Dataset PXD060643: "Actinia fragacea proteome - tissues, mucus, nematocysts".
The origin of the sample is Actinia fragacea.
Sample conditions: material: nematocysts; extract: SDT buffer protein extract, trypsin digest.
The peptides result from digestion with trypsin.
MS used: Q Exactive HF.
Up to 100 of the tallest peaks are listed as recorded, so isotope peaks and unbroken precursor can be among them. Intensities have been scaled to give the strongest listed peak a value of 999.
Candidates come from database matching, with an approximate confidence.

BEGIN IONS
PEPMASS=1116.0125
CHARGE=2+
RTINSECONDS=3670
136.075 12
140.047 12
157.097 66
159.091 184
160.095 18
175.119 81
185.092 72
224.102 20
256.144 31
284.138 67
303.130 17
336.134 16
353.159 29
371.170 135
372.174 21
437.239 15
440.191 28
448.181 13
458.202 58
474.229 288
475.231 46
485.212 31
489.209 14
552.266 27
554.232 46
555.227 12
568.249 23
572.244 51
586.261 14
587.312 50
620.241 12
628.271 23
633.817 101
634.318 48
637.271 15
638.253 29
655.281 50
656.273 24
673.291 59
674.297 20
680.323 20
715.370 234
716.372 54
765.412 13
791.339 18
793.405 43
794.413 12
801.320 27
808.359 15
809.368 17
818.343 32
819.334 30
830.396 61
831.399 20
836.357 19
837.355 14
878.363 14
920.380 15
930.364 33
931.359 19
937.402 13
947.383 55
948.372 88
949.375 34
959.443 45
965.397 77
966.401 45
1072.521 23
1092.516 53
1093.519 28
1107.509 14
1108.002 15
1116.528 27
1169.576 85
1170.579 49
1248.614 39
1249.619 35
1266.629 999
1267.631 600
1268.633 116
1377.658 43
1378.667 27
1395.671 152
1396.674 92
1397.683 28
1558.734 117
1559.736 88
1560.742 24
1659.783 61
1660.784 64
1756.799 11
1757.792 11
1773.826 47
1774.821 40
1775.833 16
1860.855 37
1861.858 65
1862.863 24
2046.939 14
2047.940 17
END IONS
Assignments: no assignments
Leading candidate: no reliable match
Neutral mass: 2230.010 Da